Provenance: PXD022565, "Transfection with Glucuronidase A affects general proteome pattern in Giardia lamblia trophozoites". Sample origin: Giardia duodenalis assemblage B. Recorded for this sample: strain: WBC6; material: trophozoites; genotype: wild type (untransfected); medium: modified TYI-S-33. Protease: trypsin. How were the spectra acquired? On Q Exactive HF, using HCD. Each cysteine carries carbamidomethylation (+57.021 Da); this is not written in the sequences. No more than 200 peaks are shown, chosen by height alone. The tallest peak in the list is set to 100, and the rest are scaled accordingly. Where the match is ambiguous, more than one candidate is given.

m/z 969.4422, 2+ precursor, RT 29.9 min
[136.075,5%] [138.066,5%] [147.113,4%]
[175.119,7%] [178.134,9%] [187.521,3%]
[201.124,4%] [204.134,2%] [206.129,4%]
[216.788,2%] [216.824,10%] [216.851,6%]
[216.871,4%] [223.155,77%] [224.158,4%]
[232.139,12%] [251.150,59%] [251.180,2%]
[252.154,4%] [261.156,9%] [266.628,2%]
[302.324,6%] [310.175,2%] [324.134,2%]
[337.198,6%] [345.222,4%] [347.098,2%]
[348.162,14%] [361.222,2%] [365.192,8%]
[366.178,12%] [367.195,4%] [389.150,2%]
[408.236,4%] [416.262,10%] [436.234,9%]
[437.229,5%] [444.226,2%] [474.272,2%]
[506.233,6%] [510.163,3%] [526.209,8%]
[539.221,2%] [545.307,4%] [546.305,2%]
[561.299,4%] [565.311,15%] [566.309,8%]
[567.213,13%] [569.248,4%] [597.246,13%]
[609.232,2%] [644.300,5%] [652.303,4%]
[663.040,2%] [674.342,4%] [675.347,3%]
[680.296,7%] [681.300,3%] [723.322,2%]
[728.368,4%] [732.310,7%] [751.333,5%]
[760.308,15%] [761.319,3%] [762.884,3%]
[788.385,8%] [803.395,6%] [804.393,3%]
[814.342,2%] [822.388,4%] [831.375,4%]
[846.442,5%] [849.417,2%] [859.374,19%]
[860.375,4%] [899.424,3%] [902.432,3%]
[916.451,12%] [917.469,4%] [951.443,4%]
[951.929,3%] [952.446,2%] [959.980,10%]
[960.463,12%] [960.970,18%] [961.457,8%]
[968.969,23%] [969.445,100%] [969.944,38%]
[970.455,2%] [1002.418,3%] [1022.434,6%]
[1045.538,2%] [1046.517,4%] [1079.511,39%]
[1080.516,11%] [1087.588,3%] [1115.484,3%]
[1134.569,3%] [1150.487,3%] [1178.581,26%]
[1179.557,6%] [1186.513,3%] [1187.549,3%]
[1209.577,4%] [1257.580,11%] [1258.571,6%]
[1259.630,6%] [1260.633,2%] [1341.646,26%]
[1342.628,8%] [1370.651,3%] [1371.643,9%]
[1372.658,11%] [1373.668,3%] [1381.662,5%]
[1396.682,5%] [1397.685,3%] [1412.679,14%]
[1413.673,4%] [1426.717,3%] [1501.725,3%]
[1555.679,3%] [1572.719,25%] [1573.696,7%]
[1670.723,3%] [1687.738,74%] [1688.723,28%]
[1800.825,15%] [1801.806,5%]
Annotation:
136.075: Y immonium
175.119: y1
223.155: a2
224.158: a2 isotope
232.139: y2
251.150: b2
252.154: b2 isotope
345.222: y3
348.162: b3-H2O
366.178: b3
389.150: internal IDC
416.262: y4
510.163: internal DCAY
526.209: b4
545.307: y5
546.305: y5 isotope
569.248: a5
597.246: b5
674.342: y6
675.347: y6 isotope
732.310: a6
760.308: b6
788.385: y7
859.374: b7
860.375: b7 isotope
899.424: y8-NH3
916.451: y8
969.445: p^2+
969.944: p^2+ isotope
970.455: p^2+ 2nd isotope
1022.434: b8
1079.511: y9
1080.516: y9 isotope
1150.487: b9
1178.581: y10
1341.646: y11
1412.679: y12
1413.673: y12 isotope
1555.679: y13-NH3
1572.719: y13
1670.723: y14-NH3
1687.738: y14
1800.825: y15
Top hit: HIDCAYVYQNEEAIGR - confident
Calculated monoisotopic mass: 1936.8738 Da
Precursor error: -2.0 ppm
Bond coverage: 15 of 15
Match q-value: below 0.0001
Protein's organism: Giardia duodenalis
Measured neutral mass: 1936.870 Da